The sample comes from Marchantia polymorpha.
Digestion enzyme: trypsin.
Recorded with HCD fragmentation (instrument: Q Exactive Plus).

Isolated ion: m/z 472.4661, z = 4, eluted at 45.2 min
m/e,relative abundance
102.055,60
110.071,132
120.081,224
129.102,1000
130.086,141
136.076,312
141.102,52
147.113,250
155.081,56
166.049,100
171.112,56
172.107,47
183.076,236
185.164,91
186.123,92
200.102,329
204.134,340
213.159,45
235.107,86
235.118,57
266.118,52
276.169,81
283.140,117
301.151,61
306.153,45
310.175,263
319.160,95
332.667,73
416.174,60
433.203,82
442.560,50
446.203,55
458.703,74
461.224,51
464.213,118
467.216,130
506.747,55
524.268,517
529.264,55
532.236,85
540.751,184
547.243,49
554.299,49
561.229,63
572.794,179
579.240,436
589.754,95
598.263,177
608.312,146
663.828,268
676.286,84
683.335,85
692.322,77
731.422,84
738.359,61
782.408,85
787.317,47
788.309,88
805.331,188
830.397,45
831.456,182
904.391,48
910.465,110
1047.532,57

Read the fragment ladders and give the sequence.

From precursor m/z 472.4661 and charge 4+, the neutral mass comes to 1885.835 Da.

Reading from the C-terminal end, the y series starts at water plus a proton (19.018):
y1 147.113: +128.095 = K
y2 204.134: +57.021 = G
y3 319.160: +115.026 = D
y4 433.203: +114.043 = N
y5 547.243: +114.040 = N
y6 676.286: +129.043 = E
y7 805.331: +129.045 = E
Mass difference, last y ion to MH+: 1081.51 = an unresolved gap

The b-ion series, read from the N-terminus, with a start of 1.007 (one proton):
b 301.151: +300.144 = an unresolved gap
b 464.213: +163.062 = Y
b 579.240: +115.027 = D
b 692.322: +113.082 = L/I

The complement of y 805.331 lies 390.20 from b 692.322: an unresolved gap

Sequence with mass gaps: [300.144]YDL[390.20]EENNDGK. L stands for leucine or isoleucine, which have the same mass.

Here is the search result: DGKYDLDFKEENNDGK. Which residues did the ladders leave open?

300.144 = DGK (calculated 300.143)
390.20 = DFK (calculated 390.190)
The peptide's calculated mass is 1885.833 Da.

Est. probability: 0.99
Fragment assignments: y1 147.11, y2 204.13, y3 319.16, y4 433.20, y5 547.24, y6 676.29, y7 805.33, y8²⁺ 467.22, y9²⁺ 540.75, y10²⁺ 598.26, b3 301.15, b4 464.21, b5 579.24, b6 692.32, y1-H2O 129.10, y1-NH3 130.09, y2-H2O 186.12, y4-NH3 416.17, y7-H2O 787.32, y7-NH3 788.31, y8-NH3²⁺ 458.70, y9-NH3²⁺ 532.24, y10-NH3²⁺ 589.75, b3-H2O 283.14, b4-H2O 446.20, b5-H2O 561.23, internal FK 276.17, Imm-E 102.06, Imm-F 120.08, Imm-Y 136.08
Looks chimeric with: AQAPHQVEMIYK [z=3] - b2 200.10, y2 310.18, y4 554.30, y6 782.41, y7 910.47, y8 1047.53